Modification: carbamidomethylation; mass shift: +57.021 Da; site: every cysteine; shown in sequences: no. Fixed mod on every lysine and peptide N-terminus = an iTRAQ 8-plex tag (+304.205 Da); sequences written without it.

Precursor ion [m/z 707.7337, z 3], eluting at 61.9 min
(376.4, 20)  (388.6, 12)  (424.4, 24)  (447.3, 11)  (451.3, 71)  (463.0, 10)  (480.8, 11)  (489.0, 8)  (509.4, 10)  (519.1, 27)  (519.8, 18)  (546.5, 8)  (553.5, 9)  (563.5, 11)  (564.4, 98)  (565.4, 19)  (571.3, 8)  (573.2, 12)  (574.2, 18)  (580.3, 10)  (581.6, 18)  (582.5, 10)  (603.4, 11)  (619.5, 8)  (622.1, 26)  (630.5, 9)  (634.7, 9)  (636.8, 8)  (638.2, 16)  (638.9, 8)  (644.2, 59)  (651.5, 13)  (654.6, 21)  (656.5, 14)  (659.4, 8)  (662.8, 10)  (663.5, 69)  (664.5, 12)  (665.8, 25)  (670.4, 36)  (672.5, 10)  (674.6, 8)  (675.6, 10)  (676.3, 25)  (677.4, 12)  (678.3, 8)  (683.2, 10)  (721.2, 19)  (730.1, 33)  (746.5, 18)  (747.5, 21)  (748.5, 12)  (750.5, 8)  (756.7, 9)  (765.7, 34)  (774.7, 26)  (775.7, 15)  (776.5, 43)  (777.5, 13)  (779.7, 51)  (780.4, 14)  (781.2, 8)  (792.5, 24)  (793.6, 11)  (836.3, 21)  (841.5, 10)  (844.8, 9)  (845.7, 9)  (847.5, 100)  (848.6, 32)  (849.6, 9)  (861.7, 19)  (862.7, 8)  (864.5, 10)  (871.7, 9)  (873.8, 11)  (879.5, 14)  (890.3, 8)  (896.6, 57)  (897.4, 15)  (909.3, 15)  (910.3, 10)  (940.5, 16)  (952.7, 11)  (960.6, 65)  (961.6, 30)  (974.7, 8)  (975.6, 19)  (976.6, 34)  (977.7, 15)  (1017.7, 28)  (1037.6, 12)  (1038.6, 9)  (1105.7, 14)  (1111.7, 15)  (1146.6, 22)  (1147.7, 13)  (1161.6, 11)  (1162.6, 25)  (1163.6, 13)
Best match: ALGVESGGGLPQYHK, probability 65% or AEEITIPADVTPEK, probability 10%
Another sequence also explains some of the peaks.
Measured neutral mass: 2120.179 Da
Fragment annotation (top candidate):
b1 or y3 2+: 376.4
y1: 451.3
b3: 546.5
b10-H2O 2+: 564.4
y10 2+: 674.6
y14 2+: 873.8
y4: 879.5
b8: 975.6
y5: 976.6
y5 13C: 977.7
y7: 1146.6
y7 13C: 1147.7

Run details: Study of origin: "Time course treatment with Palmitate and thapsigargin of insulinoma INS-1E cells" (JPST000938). Species sampled: Rattus rattus. Peptides were produced with trypsin as the protease. The spectra come from LTQ Orbitrap Velos, and fragmentation was by CID. The fragment scans are low resolution (about ±0.5 m/z).